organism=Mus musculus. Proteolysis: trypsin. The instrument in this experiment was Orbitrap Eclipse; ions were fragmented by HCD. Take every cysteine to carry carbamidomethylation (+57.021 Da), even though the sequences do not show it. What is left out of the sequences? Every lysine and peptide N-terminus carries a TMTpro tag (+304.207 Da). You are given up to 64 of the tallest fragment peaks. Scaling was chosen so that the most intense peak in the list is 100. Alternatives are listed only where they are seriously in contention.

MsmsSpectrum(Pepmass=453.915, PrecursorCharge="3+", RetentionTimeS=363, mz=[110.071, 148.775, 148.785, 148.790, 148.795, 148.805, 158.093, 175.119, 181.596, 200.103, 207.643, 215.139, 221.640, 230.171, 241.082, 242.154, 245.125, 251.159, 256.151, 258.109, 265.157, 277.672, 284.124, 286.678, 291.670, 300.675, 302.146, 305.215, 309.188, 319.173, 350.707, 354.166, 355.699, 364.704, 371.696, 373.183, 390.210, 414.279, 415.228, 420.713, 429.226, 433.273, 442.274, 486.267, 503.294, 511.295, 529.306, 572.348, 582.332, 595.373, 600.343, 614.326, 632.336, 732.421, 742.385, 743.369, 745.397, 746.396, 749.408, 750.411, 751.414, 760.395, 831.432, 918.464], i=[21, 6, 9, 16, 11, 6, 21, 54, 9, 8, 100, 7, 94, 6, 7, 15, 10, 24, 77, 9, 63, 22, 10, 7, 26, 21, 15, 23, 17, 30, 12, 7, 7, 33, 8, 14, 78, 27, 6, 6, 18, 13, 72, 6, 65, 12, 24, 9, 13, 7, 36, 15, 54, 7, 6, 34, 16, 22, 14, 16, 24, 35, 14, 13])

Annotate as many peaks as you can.
- y1+, 175.119
- y3+, 319.173
- y4+, 390.210
- y5+, 503.294
- y6+, 632.336
- y7+, 760.395
- y8+, 831.432
- y9+, 918.464
- b1+, 442.274
- b1++, 221.640
- b2+, 529.306
- b2++, 265.157
- b3+, 600.343
- b3++, 300.675
- b4++, 364.704
- b5++, 429.226
- y1-NH3+, 158.093
- y2-NH3+, 245.125
- y3-NH3+, 302.146
- y4-NH3+, 373.183
- y5-NH3+, 486.267
- y6-H2O+, 614.326
- y7-H2O+, 742.385
- y7-NH3+, 743.369
- y7-H2O++, 371.696
- b2-H2O+, 511.295
- b2-H2O++, 256.151
- b3-H2O+, 582.332
- b3-H2O++, 291.670
- b4-H2O++, 355.699
- b5-NH3++, 420.713
- a1+, 414.279
- a3+, 572.348
- int AQ, 200.103
- int LAG, 242.154
- int QE, 258.109
- H immonium, 110.071
- intact tag, 305.215

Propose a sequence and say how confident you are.
HSAQELAGSR (0.99)

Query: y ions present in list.
y1, y3, y4, y5, y6, y7, y8 and y9.

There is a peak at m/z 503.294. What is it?
The peak at m/z 503.294 comes from y5+, that is, the last 5 residues (LAGSR), charge 1+.

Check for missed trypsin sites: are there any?
The peptide contains none.